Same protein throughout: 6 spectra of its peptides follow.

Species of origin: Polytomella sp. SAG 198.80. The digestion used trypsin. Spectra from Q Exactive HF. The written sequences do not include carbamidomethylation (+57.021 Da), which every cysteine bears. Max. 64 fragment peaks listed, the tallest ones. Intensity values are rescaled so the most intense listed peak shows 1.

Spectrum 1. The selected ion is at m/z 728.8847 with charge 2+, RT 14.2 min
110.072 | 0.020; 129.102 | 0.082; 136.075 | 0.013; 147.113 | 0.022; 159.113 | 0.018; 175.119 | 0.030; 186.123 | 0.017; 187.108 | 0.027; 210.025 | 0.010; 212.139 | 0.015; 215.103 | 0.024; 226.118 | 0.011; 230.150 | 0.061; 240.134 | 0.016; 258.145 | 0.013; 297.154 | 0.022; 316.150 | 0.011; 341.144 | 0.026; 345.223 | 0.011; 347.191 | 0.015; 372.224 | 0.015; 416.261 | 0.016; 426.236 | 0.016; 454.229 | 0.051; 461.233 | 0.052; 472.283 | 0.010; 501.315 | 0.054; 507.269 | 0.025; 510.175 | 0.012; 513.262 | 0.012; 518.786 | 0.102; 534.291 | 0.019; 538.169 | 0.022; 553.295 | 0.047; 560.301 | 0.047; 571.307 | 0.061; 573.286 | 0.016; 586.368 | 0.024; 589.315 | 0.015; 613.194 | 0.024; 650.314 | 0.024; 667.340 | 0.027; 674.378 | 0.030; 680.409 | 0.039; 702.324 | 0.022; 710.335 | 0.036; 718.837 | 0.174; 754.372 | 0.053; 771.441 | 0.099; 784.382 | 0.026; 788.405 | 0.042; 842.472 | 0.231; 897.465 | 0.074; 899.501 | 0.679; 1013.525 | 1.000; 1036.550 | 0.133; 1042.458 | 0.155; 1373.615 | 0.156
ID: DVTKPQDIVNAEK (0.99)
Peak assignments:
129.102 → y1-H2O
147.113 → y1
187.108 → a2
215.103 → b2
258.145 → y2-H2O
316.150 → b3
341.144 → internal PQD
347.191 → y3
426.236 → b4-H2O
454.229 → internal PQDI
461.233 → y4
507.269 → y9++
553.295 → internal PQDIV
560.301 → y5
571.307 → y10++
667.340 → internal PQDIVN
784.382 → b7
788.405 → y7
897.465 → b8
1013.525 → y9

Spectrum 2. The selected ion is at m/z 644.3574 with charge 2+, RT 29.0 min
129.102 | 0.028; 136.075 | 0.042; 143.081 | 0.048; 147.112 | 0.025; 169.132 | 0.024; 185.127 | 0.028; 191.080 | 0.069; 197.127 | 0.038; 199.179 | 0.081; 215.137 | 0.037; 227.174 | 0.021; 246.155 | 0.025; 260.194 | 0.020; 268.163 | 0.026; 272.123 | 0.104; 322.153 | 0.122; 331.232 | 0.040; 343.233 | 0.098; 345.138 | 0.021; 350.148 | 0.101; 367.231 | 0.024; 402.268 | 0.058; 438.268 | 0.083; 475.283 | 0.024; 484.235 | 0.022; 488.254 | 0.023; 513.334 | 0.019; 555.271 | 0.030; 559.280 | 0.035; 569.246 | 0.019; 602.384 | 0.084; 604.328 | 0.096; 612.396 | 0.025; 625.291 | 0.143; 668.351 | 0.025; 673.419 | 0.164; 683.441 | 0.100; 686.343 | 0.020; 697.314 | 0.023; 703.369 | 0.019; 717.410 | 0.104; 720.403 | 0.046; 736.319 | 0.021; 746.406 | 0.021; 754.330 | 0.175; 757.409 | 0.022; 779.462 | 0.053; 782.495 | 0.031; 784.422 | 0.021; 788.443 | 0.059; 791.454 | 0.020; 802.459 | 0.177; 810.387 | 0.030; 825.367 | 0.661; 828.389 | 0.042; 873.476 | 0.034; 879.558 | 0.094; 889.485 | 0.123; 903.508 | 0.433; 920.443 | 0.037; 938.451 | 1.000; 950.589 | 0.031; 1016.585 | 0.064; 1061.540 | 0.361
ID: LLGDTAIEQISK (0.99)
Peak assignments:
129.102 → y1-H2O
147.112 → y1
199.179 → a2
227.174 → b2
475.283 → y4
604.328 → y5
717.410 → y6
788.443 → y7
889.485 → y8
1061.540 → y10

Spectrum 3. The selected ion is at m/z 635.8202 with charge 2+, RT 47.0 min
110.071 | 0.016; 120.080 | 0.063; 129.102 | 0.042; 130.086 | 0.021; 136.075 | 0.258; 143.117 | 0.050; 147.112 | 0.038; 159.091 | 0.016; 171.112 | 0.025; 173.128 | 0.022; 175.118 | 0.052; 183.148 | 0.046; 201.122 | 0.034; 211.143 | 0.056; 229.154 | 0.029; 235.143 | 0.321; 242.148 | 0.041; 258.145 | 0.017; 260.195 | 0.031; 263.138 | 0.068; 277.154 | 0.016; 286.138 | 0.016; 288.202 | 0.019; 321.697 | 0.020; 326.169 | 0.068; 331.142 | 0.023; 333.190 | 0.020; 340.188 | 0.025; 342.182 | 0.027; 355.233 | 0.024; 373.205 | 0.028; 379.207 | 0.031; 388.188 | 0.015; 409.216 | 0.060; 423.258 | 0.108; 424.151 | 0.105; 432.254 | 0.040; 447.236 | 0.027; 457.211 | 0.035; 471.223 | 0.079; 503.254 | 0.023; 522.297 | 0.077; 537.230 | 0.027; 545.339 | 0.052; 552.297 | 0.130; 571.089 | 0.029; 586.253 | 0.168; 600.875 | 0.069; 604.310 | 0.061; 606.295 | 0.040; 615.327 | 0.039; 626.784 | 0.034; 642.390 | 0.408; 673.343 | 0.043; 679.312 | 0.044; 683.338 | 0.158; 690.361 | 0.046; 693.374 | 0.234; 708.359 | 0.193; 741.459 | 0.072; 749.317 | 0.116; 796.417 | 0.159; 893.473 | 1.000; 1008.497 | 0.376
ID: YVDPLMEYLK (0.99)
Peak assignments:
129.102 → y1-H2O
130.086 → y1-NH3
136.075 → imm. Y
147.112 → y1
183.148 → internal PL-CO
211.143 → internal PL
235.143 → a2
260.195 → y2
263.138 → b2
277.154 → internal YL
326.169 → internal DPL
342.182 → internal PLM
423.258 → y3
424.151 → internal MEY
447.236 → y7++
457.211 → b4-H2O
471.223 → internal PLME
537.230 → internal LMEY
552.297 → y4
683.338 → y5
796.417 → y6
893.473 → y7
1008.497 → y8

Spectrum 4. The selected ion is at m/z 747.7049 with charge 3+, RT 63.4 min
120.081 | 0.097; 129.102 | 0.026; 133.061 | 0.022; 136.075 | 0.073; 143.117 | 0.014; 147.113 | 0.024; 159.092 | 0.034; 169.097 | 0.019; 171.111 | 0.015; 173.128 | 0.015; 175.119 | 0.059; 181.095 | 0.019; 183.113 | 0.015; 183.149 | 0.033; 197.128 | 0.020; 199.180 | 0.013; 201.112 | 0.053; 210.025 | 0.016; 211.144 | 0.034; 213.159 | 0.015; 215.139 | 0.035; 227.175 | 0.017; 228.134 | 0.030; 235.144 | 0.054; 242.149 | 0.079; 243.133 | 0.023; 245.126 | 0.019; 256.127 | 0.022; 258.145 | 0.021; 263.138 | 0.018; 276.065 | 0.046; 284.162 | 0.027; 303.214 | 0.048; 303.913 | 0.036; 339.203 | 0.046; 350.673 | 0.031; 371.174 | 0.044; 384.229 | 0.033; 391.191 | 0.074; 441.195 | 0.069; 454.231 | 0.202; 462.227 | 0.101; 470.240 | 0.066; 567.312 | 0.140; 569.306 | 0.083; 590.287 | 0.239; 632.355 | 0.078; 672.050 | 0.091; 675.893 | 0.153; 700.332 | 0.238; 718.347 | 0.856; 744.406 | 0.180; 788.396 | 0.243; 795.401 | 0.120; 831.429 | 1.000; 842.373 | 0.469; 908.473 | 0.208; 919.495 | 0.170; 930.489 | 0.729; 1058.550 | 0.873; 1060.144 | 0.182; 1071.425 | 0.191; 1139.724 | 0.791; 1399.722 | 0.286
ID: DCPLQDLPMIQVLQQASER (0.99)
Peak assignments:
175.119 → y1
183.149 → internal PL-CO
211.144 → internal PL
213.159 → internal VL
228.134 → internal QV
242.149 → internal LQ
276.065 → b2
339.203 → internal PLQ
350.673 → y6-H2O++
371.174 → internal CPL
391.191 → y3
454.231 → internal PLQD
462.227 → y4
470.240 → internal PMIQ
567.312 → internal PLQDL
569.306 → internal PMIQV
590.287 → y5
700.332 → y6-H2O
718.347 → y6
831.429 → y7
842.373 → b7
930.489 → y8
1058.550 → y9
1399.722 → y12

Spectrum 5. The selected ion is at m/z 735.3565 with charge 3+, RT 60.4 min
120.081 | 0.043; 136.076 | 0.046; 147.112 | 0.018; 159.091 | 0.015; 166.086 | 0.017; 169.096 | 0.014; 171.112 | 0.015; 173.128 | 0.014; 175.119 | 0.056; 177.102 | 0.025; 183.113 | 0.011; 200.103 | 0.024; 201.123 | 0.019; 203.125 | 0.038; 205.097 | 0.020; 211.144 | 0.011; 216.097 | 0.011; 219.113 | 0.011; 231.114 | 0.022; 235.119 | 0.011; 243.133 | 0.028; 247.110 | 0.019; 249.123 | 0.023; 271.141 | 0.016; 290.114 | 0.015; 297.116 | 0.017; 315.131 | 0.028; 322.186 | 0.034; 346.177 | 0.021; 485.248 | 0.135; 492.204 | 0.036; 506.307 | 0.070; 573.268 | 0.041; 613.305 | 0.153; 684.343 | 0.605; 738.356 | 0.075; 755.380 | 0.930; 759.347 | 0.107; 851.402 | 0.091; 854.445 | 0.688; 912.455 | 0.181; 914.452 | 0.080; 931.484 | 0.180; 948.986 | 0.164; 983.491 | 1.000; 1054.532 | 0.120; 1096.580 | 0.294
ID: GFTDANGISSSALEVAAQYFR (0.99)
Peak assignments:
120.081 → imm. F
136.076 → imm. Y
171.112 → internal GI
173.128 → internal IS-CO
175.119 → y1
177.102 → a2
183.113 → internal IS-H2O
200.103 → internal AQ
201.123 → internal IS
205.097 → b2
231.114 → internal FT-H2O
243.133 → internal LE
249.123 → internal FT
271.141 → internal AAQ
322.186 → y2
485.248 → y3
492.204 → b5
613.305 → y4
684.343 → y5
738.356 → y6-NH3
755.380 → y6
854.445 → y7
983.491 → y8
1096.580 → y9

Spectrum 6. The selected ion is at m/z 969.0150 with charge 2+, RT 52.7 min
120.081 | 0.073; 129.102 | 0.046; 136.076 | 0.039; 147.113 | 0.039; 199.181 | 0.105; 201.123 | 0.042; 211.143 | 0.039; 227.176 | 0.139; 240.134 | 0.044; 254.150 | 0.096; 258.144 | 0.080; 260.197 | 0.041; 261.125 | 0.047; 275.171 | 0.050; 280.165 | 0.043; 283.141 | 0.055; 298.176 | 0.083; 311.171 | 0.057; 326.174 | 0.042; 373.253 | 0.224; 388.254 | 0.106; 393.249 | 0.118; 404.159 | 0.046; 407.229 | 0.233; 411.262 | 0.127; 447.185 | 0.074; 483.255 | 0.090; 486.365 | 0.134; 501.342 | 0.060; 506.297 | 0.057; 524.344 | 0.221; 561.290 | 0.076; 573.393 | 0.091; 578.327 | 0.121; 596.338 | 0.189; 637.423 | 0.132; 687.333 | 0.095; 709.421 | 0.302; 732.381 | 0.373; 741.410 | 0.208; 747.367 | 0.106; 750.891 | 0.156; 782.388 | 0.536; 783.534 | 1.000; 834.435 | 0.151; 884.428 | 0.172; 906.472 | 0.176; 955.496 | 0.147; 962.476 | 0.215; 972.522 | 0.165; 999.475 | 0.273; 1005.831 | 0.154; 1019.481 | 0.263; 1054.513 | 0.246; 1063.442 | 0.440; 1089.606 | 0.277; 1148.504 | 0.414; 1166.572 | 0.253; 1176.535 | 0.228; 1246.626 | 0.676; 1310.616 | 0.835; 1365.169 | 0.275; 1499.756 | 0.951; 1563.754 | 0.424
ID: LIFPGVGSFGQAM(+15.99)DILQK (0.99)
Peak assignments:
120.081 → imm. F
129.102 → y1-H2O
147.113 → y1
199.181 → a2
227.176 → b2
254.150 → internal PGV
258.144 → y2-NH3
275.171 → y2
311.171 → internal PGVG
388.254 → y3
404.159 → internal GQAM(+15.99)
447.185 → internal AM(+15.99)DI
501.342 → y4
782.388 → y15++
834.435 → y7
1166.572 → y10
1310.616 → y12
1563.754 → y15

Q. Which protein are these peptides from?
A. Imidazole glycerol phosphate synthase hisHF (PPAR00522_LOCUS16268, A0A7S0V8H8, Polytomella parva).

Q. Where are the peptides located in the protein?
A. DVTKPQDIVNAEK (68-80), LIFPGVGSFGQAMDILQK (81-98), YVDPLMEYLK (101-110), DCPLQDLPMIQVLQQASER (333-351), GFTDANGISSSALEVAAQYFR (364-384), LLGDTAIEQISK (410-421).

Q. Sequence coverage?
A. 93 of 580 residues; coverage 16%.